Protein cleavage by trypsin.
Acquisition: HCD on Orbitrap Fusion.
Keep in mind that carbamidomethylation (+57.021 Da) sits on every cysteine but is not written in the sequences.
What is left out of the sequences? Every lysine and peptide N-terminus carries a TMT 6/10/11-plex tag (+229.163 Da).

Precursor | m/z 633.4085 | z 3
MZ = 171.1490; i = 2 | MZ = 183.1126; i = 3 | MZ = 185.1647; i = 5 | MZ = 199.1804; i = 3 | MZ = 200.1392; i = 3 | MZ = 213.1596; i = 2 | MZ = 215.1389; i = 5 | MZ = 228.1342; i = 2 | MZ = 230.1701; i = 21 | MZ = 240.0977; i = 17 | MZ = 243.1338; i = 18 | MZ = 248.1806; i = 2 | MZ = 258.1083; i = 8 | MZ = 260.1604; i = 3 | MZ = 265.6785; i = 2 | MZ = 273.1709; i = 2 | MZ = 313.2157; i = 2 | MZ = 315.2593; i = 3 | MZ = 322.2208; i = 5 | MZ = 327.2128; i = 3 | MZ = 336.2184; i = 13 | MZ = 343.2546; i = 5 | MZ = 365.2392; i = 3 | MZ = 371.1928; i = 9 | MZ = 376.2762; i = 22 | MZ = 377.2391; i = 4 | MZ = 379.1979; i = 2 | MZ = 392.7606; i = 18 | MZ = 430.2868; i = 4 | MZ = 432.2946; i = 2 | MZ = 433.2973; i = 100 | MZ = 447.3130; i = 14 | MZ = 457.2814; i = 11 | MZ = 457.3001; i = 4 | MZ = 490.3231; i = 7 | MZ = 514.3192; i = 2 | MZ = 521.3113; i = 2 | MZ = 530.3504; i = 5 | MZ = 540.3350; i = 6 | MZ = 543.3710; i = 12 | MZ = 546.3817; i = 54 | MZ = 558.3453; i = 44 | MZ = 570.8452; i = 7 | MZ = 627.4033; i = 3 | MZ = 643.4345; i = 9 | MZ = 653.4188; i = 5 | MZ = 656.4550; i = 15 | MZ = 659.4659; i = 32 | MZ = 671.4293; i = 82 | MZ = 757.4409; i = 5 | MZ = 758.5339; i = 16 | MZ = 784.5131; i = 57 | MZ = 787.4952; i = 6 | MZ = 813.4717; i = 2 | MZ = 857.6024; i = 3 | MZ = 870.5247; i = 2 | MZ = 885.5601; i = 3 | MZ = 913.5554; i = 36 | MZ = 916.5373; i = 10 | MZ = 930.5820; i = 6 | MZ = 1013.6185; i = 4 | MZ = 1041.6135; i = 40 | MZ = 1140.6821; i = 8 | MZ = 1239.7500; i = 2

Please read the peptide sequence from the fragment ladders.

The precursor ion (m/z 633.4085, charge 3+) has a neutral mass of 1897.204 Da.

The y ions, taken from the C-terminus, build up from water plus a proton (19.018):
y1 376.2762: +357.2584 = K(+229.16)
y2 433.2973: +57.0211 = G
y3 546.3817: +113.0844 = L/I
y4 659.4659: +113.0842 = L/I
y5 758.5339: +99.0680 = V
y6 857.6024: +99.0685 = V
The whole peptide (MH+) lies 1040.61 above the last y ion, matching a gap, left open

b series | from N-terminus | start H+ (1.007):
b1 343.2546: +342.2473 = L/I with the terminal +229.16
b2 457.3001: +114.0455 = N
b3 558.3453: +101.0452 = T
b4 671.4293: +113.0840 = L/I
b5 784.5131: +113.0838 = L/I
b6 913.5554: +129.0423 = E
b7 1041.6135: +128.0581 = Q
b8 1140.6821: +99.0686 = V
b9 1239.7500: +99.0679 = V

Calculated mass 1897.202 Da; matched peptide INTILEQVVILGK. These steps cannot tell L from I.

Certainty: near certain, 99%
Annotated peaks: y1 376.28 | y2 433.30 | y3 546.38 | y4 659.47 | y5 758.53 | y6 857.60 | b1 343.25 | b2 457.30 | b3 558.35 | b4 671.43 | b5 784.51 | b6 913.56 | b7 1041.61 | b8 1140.68 | b9 1239.75 | b3-H2O 540.34 | b4-H2O 653.42 | a1 315.26 | a3 530.35 | a4 643.43 | a6 885.56 | a7 1013.62 | precursor-H2O^3+ 627.40 | VI-CO internal 185.16 | QV-CO internal 200.14 | VI internal 213.16 | TI internal 215.14 | QV internal 228.13 | EQ-H2O internal 240.10 | LE internal 243.13 | EQ internal 258.11 | LEQ internal 371.19 | tag ion 230.17